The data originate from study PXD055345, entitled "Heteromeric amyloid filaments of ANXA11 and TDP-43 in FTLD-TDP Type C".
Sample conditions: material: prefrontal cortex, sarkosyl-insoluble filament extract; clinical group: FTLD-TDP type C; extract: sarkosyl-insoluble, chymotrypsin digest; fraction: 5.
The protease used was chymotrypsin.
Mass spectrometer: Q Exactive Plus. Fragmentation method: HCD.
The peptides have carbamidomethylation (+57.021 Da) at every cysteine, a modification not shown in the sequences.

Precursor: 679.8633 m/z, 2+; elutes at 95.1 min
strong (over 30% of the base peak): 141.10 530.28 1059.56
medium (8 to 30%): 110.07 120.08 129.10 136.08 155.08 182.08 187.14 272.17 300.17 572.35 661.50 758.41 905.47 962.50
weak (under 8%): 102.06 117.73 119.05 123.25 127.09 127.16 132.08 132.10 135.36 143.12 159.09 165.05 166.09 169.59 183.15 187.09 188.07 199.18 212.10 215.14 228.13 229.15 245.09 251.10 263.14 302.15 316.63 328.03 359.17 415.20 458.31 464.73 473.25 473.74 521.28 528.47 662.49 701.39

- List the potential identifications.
  LWPGFGENARVL (99%)

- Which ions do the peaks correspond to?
  immonium E 102.06
immonium F 120.08
int. PG-CO 127.09
y1 132.10
int. PG 155.08
immonium W 159.09
a2 272.17
b2 300.17
int. PGF 302.15
int. PGFG 359.17
y4 458.31
y10-H2O(2+) 521.28
y10(2+) 530.28
y5 572.35
y6 701.39
y7 758.41
y8 905.47
y9 962.50
y10 1059.56

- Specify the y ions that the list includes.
  y1, y4, y5, y6, y7, y8, y9 and y10.

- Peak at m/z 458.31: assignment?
  The ion y4 accounts for m/z 458.31: the last 4 residues (ARVL), charge 1+.